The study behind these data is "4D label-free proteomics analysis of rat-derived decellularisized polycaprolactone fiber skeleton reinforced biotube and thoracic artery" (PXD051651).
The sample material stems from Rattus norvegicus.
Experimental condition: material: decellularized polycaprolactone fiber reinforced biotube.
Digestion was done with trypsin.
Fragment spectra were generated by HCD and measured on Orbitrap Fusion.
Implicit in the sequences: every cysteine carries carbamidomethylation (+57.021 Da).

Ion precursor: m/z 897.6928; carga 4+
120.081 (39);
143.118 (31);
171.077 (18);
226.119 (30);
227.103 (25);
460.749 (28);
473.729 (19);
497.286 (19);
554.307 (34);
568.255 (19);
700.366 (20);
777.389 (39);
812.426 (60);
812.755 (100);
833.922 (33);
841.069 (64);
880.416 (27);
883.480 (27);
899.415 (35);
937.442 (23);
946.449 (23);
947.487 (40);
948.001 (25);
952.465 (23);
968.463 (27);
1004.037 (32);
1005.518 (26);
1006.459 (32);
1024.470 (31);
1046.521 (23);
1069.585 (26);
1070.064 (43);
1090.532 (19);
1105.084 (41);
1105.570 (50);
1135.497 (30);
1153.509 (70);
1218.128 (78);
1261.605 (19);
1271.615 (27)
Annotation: int. PQ (226.12), int. EP (227.10), y9++ (473.73), b11-H2O++ (568.26), y13++ (700.37), y15++ (777.39), y23+++ (812.43), y23+++ isotope (812.76), y16++ (833.92), b8+ (880.42), y17++ (883.48), b9+ (937.44), y9+ (946.45), y18++ (947.49), b18-H2O++ (952.47), y19++ (1004.04), b10-H2O+ (1006.46), b10+ (1024.47), b20++ (1046.52), b31+++ (1090.53), y21++ (1105.08), b11-H2O+ (1135.50), b11+ (1153.51), y23++ (1218.13), y12+ (1271.62)
Candidate peptides:
  AQVHVSEEGSEPEAMLQVLGPKPDLPQGTEDTAK (prob. 90%)
Modifications: none
Elemental formula: C153H247N41O56S
Matched intensity: 65%
Bonds covered: 15 of 33
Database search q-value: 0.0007
From protein: Gelsolin (Gsn, Q68FP1)
Protein positions: 254-287
Organism: Rattus norvegicus